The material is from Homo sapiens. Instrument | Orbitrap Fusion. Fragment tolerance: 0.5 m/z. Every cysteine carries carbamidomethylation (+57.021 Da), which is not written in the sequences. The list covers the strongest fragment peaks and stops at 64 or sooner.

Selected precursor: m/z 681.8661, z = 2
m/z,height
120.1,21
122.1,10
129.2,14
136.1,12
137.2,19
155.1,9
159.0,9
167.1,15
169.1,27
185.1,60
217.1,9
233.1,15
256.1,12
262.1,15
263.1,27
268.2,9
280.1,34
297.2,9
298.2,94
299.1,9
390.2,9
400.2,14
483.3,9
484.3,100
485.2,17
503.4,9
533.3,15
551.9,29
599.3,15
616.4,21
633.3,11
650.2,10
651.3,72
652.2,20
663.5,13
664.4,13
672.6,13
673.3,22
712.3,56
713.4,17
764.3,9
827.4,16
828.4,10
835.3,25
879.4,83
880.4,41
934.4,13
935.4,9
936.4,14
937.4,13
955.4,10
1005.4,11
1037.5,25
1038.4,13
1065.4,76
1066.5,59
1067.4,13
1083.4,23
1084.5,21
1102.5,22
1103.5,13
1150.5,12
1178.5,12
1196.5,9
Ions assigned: 185.1 (y1 +R[Label:13C(6)15N(4)]); 298.2 (y2 +L); 484.3 (y4 +GE); 599.3 (y5 +D); 712.3 (y6 +L); 827.4 (y7 +D); 955.4 (y8 +Q); 1083.4 (y9 +Q); 280.1 (b2 +LR[Label:13C(6)15N(4)]); 651.3 (b5 +QQD); 764.3 (b6 +L); 879.4 (b7 +D); 936.4 (b8 +G); 1065.4 (b9 +E); 1178.5 (b10 +L); 167.1 (y1-H2O); 262.1 (b2-H2O); 263.1 (b2-NH3); 390.2 (b3-H2O); 633.3 (b5-H2O); 1037.5 (a9); 533.3 (b9 2+ or y9-H2O 2+); 485.2 (y4 isotope); 652.2 (b5 isotope); 713.4 (y6 isotope); 828.4 (y7 isotope); 880.4 (b7 isotope); 1066.5 (b9 isotope)
Peptide call: LR[Label:13C(6)15N(4)]QQDLDGELR[Label:13C(6)15N(4)]
Estimated probability: 99%
Modifications: a heavy SILAC label on R2 and a heavy SILAC label on R11
Formula: C43[13C]12H95N11[15N]8O20
Monoisotopic mass: 1361.7166 Da
Explained intensity: 65%
From protein: Cell division cycle 5-like protein (CDC5L, Q99459)
Position in protein: 242-252
Measured neutral mass: 1361.718 Da